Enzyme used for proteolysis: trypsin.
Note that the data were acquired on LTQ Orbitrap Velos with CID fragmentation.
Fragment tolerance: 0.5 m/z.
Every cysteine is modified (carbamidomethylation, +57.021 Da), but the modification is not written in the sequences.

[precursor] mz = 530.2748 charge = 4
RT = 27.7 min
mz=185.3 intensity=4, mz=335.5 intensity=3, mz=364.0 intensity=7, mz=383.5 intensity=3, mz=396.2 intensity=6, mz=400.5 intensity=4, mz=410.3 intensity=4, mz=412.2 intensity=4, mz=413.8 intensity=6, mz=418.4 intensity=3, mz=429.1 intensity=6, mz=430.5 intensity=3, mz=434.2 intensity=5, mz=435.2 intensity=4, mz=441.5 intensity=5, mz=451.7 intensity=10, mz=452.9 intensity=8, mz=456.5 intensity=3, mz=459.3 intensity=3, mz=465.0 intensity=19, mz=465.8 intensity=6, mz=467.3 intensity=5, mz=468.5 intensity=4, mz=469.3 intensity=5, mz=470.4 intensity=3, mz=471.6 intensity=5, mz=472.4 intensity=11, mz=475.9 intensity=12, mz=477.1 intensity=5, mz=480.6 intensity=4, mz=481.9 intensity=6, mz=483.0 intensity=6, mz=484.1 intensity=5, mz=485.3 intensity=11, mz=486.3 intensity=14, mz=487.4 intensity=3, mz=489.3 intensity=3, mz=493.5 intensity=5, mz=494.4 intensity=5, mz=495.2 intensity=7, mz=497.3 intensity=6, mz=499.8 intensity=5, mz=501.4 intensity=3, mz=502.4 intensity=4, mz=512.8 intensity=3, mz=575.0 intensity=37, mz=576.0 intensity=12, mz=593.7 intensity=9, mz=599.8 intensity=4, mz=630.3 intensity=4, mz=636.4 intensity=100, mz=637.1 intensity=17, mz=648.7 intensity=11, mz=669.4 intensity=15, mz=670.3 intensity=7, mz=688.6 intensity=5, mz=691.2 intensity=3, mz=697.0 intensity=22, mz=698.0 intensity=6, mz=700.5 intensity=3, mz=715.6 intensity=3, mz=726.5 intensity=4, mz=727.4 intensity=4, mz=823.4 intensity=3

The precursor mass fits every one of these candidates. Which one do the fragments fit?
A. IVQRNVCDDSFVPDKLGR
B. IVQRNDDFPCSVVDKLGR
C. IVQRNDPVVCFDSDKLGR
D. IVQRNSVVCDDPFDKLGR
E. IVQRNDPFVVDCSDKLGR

The answer is E. Matched fragment ions of the b and y series: 8 for A, 11 for B, 12 for C, 8 for D and 16 for E.

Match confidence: 95%
Ions assigned: {"y16+++": 636.4, "y10++": 575.0, "y12++": 697.0, "y12+++": 465.0, "y17+++": 669.4, "y8++": 475.9, "y11++ or b17+++": 648.7, "y15+++": 593.7, "b4": 497.3}